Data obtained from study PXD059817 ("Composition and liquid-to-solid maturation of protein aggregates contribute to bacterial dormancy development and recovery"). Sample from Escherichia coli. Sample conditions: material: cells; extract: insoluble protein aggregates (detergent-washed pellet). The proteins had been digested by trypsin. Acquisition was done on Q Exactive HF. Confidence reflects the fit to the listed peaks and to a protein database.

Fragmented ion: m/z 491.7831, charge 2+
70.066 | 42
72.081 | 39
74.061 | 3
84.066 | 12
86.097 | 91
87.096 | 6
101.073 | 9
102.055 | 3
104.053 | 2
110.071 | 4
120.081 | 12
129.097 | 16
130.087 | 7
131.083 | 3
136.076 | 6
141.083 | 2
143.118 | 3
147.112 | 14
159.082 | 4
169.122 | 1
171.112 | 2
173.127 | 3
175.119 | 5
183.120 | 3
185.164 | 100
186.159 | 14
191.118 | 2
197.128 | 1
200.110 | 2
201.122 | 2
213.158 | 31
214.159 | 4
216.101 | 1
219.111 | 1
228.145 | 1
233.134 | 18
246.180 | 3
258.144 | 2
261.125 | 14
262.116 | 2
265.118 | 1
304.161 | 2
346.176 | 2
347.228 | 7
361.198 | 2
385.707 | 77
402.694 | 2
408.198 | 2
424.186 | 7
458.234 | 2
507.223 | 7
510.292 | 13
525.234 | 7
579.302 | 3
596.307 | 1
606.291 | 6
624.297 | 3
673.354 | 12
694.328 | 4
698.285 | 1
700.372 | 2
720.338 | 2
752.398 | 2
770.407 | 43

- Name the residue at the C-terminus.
  Lysine (K).

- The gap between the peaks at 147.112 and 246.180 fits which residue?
  The peaks are 99.068 apart, matching valine (V) with residue mass 99.068.

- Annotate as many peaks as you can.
  147.112 = y1 +K, 246.180 = y2 +V, 347.228 = y3 +T, 510.292 = y4 +Y, 673.354 = y5 +Y, 770.407 = y6 +P, 385.707 = y6^2+, 213.158 = b2 +LV, 130.087 = y1-NH3, 752.398 = y6-H2O, 185.164 = a2, 173.127 = internal TV-CO, 197.128 = internal VP, 201.122 = internal TV, 261.125 = internal PY, 265.118 = internal YT, 424.186 = internal PYY, 525.234 = internal PYYT, 624.297 = internal PYYTV, 70.066 = immonium P, 72.081 = immonium V, 74.061 = immonium T, 86.097 = immonium L/I, 136.076 = immonium Y

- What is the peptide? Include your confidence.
  LVPYYTVK, high, 99%

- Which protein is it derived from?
  6-phosphogluconate dehydrogenase, decarboxylating (gnd, P00350), residues 51 to 58.